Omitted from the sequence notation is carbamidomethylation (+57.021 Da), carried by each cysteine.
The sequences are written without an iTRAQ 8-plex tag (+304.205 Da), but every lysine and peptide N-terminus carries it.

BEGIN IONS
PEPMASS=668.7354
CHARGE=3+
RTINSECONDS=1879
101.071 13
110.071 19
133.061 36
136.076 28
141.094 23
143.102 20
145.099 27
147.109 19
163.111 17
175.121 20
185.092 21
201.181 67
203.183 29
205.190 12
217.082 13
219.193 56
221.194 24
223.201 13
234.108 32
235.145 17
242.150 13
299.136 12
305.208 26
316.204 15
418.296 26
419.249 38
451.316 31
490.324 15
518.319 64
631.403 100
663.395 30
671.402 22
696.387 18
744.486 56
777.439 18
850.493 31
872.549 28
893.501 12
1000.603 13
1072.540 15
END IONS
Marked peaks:
y1 +K: 451.316
y3 +PD: 663.395
y4 +N: 777.439
b1 +L: 418.296
b3 +YD: 696.387
b6^2+ +KVN: 671.402
immonium Y: 136.076
Assignment: LYDKVNPDK (confidence 99%)
Molecular formula: C70[13C]21H150N21[15N]3O25
Monoisotopic mass: 2003.1820 Da
Matched intensity: 16%
Bonds covered: 5 of 8
Protein match: Acyl carrier protein (C7M84_023644, A0A3R7PUS3)
Species: Penaeus vannamei
Residues the ladder does not order: Y2-D3, K4-V5, P7-D8

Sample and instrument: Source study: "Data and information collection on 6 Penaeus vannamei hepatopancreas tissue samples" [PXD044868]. Organism: Penaeus vannamei. Digestion enzyme: trypsin. Which instrument? Q Exactive HF.